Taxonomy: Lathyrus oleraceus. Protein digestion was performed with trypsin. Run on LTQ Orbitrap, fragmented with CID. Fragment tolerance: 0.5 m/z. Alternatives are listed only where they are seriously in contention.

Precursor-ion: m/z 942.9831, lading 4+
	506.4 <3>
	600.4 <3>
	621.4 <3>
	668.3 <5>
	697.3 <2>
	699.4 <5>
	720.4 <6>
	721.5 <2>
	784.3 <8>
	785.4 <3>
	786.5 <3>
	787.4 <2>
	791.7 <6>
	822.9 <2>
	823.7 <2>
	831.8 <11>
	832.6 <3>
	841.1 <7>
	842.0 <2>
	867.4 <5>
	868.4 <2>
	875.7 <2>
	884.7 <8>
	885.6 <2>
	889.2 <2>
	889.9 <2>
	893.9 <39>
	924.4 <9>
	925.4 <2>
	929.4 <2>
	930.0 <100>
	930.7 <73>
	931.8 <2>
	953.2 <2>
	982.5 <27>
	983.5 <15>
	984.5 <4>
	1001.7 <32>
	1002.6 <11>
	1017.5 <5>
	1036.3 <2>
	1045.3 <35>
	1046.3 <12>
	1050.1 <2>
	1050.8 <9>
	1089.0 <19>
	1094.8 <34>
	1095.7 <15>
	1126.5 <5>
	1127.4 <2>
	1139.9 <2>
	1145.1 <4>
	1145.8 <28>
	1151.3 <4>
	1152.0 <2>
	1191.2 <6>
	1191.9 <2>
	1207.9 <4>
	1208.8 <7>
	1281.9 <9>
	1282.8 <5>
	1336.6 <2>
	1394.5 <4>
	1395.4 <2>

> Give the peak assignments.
[(506.4, "b5"), (621.4, "b6"), (720.4, "b7"), (721.5, "b7 13C"), (831.8, "y13++"), (841.1, "b15++"), (867.4, "b8"), (868.4, "b8 13C"), (884.7, "b16++"), (930.0, "y24+++"), (982.5, "b9"), (983.5, "b9 13C"), (1001.7, "y17++"), (1045.3, "y18++"), (1089.0, "y28+++"), (1094.8, "y19++"), (1151.3, "y20++"), (1281.9, "y22++"), (1394.5, "y24++")]

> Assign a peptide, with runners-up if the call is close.
#1 VVHGIDVFDPKFNIVSPGADQTIYFPYTETSRR (0.99)

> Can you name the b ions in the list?
b5, b6, b7, b8, b9, b15 and b16.

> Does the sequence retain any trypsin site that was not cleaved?
After K11 and R32; 2 in total.

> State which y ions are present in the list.
y13, y17, y18, y19, y20, y22, y24 and y28.